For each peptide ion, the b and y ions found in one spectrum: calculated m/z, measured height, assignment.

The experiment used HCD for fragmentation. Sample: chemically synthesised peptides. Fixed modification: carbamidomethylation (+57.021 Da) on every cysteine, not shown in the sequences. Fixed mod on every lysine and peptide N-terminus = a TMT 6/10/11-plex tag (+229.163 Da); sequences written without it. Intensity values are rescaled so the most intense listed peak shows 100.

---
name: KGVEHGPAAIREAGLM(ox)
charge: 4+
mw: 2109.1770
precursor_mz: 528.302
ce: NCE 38
mzs: [166.053, 279.137, 294.218, 322.728, 337.211, 356.219, 372.263, 388.569, 412.248, 435.927, 436.784, 505.313, 522.779, 525.656, 533.824, 568.670, 582.351, 587.428, 592.349, 611.356, 617.869, 644.450, 649.051, 653.388, 692.340, 709.930, 805.424, 852.501, 872.561, 876.461, 916.531, 947.498, 1044.551]
intensities: [66, 5, 3, 5, 25, 19, 16, 8, 12, 8, 100, 34, 1, 5, 50, 6, 2, 1, 7, 49, 5, 1, 8, 6, 2, 2, 2, 3, 5, 4, 4, 4, 2]
ann: ["y1", "y2", "b1^2+", "b2^2+", "b5^3+", "b6^3+", "b3^2+", "b7^3+", "b8^3+", "b9^3+", "b4^2+", "b5^2+", "y10^2+", "b11^3+", "b6^2+", "b12^3+", "b7^2+", "b1", "b13^3+", "b14^3+", "b8^2+", "b2", "b15^3+", "b9^2+", "y6", "b10^2+", "y7", "b12^2+", "b4", "y8", "b14^2+", "y9", "y10"]

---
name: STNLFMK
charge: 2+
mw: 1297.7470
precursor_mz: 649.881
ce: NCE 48
mzs: [317.202, 376.276, 418.250, 507.316, 532.293, 645.377, 654.385, 767.469, 792.445, 881.512, 923.486]
intensities: [41, 47, 26, 29, 100, 33, 20, 6, 13, 2, 2]
ann: ["b1", "y1", "b2", "y2", "b3", "b4", "y3", "y4", "b5", "y5", "b6"]

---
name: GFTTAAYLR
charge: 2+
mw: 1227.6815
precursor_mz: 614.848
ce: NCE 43
mzs: [175.119, 287.192, 288.203, 434.260, 451.266, 522.303, 535.308, 593.341, 636.355, 694.388, 707.393, 778.430, 795.436, 941.493, 942.504]
intensities: [100, 21, 13, 19, 5, 9, 18, 11, 42, 5, 64, 54, 6, 6, 7]
ann: ["y1", "b1", "y2", "b2", "y3", "y4", "b3", "y5", "b4", "y6", "b5", "b6", "y7", "b7", "y8"]